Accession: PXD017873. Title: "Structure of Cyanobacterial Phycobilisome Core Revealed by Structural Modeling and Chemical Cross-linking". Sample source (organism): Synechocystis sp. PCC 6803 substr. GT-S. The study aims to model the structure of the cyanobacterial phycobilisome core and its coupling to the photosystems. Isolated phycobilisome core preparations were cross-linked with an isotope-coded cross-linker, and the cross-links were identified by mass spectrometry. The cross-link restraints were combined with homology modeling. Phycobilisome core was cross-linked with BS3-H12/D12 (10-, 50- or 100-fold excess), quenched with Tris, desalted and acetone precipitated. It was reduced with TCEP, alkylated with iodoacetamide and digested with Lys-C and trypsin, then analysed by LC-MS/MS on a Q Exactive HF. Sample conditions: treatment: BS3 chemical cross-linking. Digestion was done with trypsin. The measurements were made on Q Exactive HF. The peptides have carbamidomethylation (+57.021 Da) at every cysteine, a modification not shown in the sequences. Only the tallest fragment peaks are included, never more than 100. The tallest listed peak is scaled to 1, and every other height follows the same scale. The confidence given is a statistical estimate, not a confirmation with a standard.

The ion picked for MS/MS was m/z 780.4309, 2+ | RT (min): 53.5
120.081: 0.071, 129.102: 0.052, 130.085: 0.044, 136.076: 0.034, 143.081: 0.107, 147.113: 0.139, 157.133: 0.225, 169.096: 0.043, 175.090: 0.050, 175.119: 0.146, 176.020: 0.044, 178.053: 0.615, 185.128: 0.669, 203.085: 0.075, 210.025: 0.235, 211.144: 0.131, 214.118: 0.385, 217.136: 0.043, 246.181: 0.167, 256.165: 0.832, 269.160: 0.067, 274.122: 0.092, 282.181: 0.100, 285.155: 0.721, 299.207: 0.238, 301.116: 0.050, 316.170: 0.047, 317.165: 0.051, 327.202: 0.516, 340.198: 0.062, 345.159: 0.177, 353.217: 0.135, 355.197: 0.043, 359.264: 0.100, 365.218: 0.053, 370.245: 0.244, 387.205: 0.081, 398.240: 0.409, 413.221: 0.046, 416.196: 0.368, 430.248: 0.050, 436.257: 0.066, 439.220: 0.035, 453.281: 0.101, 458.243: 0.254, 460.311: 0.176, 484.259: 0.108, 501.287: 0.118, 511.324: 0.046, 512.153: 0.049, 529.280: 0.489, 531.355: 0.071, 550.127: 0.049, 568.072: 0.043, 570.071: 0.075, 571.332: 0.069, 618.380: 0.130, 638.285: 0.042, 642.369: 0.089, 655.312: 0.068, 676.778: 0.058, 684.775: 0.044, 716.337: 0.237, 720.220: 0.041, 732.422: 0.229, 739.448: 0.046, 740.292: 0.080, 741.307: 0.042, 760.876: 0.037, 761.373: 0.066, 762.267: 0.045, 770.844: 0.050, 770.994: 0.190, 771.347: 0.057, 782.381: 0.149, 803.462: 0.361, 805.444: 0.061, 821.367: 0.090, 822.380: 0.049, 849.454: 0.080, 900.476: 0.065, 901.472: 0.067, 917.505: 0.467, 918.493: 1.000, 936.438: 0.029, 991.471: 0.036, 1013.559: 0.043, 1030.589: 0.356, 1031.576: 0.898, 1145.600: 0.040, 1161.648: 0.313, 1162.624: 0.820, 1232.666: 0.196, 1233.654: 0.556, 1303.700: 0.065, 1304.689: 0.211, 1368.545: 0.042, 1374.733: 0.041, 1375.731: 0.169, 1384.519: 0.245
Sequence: IAAAAMIN[Deamidated]ANSATIVK (medium, 75%); IAAAAMINANSATIVK via the M+1 peak (very low, 15%)
Protein match: Allophycocyanin subunit beta-18 (apcF, P74551); Location: 38-53; Neutral mass: 1558.847 Da
Peak annotations, taking the likeliest candidate:
  147.113 y1
  246.181 y2
  359.264 y3
  460.311 y4
  531.355 y5
  618.380 y6
  732.422 y7
  803.462 y8
  918.493 y9
  1031.576 y10
  1162.624 y11
  1233.654 y12
  1304.689 y13
  1375.731 y14
  185.128 b2
  256.165 b3
  327.202 b4
  398.240 b5
  529.280 b6
  642.369 b7
  129.102 y1-18
  130.085 y1-17
  900.476 y9-18
  901.472 y9-17
  1013.559 y10-18
  1145.600 y11-17
  157.133 a2
  299.207 a4
  370.245 a5
  501.287 a6
  143.081 internal-AA
  175.090 internal-AM-28
  203.085 internal-AM
  214.118 internal-AAA
  274.122 internal-AAM
  285.155 internal-AAAA
  301.116 internal-N[Deamidated]AN
  316.170 internal-AMI
  345.159 internal-AAAM
  387.205 internal-AAMI